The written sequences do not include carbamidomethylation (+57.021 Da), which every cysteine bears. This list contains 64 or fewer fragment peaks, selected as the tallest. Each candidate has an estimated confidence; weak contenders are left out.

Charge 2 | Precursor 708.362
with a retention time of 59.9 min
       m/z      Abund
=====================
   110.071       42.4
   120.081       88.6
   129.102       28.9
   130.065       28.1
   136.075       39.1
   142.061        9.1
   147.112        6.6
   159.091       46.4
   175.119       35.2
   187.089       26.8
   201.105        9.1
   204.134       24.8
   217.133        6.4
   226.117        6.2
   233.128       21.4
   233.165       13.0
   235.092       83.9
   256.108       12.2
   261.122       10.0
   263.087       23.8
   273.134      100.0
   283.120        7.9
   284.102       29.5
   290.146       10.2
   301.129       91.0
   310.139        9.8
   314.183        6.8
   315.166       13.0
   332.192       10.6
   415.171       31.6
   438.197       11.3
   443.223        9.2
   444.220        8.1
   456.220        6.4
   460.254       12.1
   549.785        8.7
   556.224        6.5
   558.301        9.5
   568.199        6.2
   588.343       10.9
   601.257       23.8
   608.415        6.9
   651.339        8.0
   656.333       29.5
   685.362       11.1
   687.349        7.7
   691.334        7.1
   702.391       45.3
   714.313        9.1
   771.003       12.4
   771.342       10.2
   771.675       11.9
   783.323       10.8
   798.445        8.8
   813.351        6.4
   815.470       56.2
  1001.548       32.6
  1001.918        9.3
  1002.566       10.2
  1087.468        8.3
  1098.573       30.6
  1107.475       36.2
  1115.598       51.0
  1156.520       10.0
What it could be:
1) NWNWINKQQGK, secure
Formula: C64H94N20O17
Explained intensity: 51%
Backbone bonds with an ion: 10 of 10
Neutral mass: 1414.709 Da
Labelled peaks: y1-H2O 129.10, y1 147.11, immonium W 159.09, y2 204.13, a2 273.13, b2-H2O 283.12, b2-NH3 284.10, b2 301.13, y3-H2O 314.18, y3-NH3 315.17, y3 332.19, b3 415.17, y4-NH3 443.22, y4 460.25, y9-NH3 2+ 549.79, y9 2+ 558.30, y5 588.34, b4 601.26, y10 2+ 651.34, y6-NH3 685.36, y6 702.39, y7-NH3 798.45, y7 815.47, y8 1001.55, y9-NH3 1098.57, y9 1115.60

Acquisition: The biological source of the sample is Homo sapiens. The method of fragmentation was HCD.